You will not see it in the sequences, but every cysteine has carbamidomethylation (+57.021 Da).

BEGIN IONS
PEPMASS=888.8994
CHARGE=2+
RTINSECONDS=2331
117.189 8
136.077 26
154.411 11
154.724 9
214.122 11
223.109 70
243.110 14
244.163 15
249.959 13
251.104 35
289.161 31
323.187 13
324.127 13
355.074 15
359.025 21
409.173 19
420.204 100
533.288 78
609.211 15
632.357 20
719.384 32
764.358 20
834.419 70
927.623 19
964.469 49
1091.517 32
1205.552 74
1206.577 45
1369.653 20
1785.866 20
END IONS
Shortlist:
#1 SYTGYNQEDSVIMNR, secure
Monoisotopic mass: 1775.7785 Da | Precursor mass error: +3.3 ppm | Cleavages seen: 10 of 14 | From protein: DNA-directed RNA polymerase II subunit RPB2 (POLR2B, P30876) | Location: 784-798
Fragment matches: 136.077 Imm-Y | 223.109 a2 | 243.110 internal NQ | 251.104 b2 | 289.161 y2 | 409.173 b4 | 420.204 y3 | 533.288 y4 | 632.357 y5 | 719.384 y6 | 834.419 y7 | 1091.517 y9 | 1205.552 y10

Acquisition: Taxonomy: Homo sapiens. The peptide ions were fragmented by HCD.